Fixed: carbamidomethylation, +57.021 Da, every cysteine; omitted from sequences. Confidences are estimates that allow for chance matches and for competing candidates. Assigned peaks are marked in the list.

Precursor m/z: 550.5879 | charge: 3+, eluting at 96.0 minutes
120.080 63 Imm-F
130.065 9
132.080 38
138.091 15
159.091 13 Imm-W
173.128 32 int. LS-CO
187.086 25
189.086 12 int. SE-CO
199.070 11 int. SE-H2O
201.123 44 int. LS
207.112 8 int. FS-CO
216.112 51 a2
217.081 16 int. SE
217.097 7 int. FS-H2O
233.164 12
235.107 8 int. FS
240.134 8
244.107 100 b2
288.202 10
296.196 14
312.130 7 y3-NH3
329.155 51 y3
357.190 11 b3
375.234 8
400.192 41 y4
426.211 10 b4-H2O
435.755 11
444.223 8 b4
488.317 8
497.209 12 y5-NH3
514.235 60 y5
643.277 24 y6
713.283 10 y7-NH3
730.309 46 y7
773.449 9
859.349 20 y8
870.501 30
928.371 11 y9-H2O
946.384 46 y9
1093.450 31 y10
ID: GWLSLFSESENAGN[Ammonia-loss]R (fair)

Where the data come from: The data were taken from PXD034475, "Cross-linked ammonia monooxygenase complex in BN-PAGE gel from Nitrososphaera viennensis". Origin (species): Nitrososphaera viennensis EN76. Proteins were cut into peptides with trypsin. The mass spectrometer used was Q Exactive HF, with HCD as the fragmentation method.